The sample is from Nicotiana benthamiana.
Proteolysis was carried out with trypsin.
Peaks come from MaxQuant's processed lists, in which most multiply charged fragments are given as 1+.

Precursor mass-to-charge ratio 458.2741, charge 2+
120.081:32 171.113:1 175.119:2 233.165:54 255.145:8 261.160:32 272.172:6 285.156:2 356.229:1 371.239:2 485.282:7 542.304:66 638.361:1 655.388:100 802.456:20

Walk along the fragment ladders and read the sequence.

Charge 2+ and m/z 458.2741 put the neutral mass of the precursor at 914.534 Da.

y series read C-terminus first; origin at water plus a proton (19.018):
y1 175.119: +156.101 = R
y2 272.172: +97.053 = P
y3 371.239: +99.067 = V
y4 485.282: +114.043 = N
y5 542.304: +57.022 = G
y6 655.388: +113.084 = L/I
y7 802.456: +147.068 = F
Subtract the last y ion from the whole peptide (MH+): 113.08 = L/I

The spectrum matches LFIGNVPR, whose calculated mass is 914.534 Da. Caveat: nothing in these steps tells L from I.

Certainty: 99%
Fragment matches: 175.119 is y1, 272.172 is y2, 371.239 is y3, 485.282 is y4, 542.304 is y5, 655.388 is y6, 802.456 is y7, 261.160 is b2, 255.145 is y2-NH3, 638.361 is y6-NH3, 356.229 is b3-H2O, 233.165 is a2, 171.113 is internal-IG, 285.156 is internal-IGN, 120.081 is Imm-F